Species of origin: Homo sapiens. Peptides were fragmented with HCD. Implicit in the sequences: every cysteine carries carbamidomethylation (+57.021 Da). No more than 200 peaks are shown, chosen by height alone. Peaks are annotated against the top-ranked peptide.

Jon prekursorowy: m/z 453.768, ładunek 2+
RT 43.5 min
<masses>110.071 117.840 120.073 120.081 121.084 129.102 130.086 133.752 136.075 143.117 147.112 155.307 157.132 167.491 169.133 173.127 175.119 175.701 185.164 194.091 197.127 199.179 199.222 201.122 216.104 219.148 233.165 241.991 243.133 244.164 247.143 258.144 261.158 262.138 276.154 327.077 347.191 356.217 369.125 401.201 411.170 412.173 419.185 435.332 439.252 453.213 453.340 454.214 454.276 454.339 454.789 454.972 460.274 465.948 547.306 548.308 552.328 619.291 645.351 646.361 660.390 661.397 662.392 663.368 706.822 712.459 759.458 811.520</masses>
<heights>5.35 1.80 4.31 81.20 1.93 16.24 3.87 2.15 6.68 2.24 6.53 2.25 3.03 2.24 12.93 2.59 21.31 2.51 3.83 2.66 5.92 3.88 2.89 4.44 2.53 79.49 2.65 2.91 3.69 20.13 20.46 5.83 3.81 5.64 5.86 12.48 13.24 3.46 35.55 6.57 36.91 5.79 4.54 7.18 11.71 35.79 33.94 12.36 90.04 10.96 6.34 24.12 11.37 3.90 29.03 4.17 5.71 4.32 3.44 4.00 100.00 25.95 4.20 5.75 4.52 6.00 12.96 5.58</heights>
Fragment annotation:
mz,ion
660.39,y6
120.08,immonium F
219.15,a2
547.31,y5
661.40,y6 M+1
247.14,b2
129.10,y1-H2O
347.19,y3
759.46,y7
460.27,y4
401.20,internal SLAE
147.11,y1
276.15,y2
258.14,y2-H2O
201.12,internal IS
548.31,y5 M+1
130.09,y1-NH3
173.13,internal IS-CO
121.08,immonium F M+1
Sequence: FVISLAEK
Assignment confidence: high, 99%
PTMs: none
Elemental formula: C43H71N9O12
Monoisotopic mass: 905.5222 Da
Cleavages seen: 7 of 7
Protein: ATP-dependent RNA helicase DHX8 (DHX8, Q14562)
Location: 52-59
Species: Homo sapiens
Neutral mass: 905.521 Da
Stretches of unproven order: none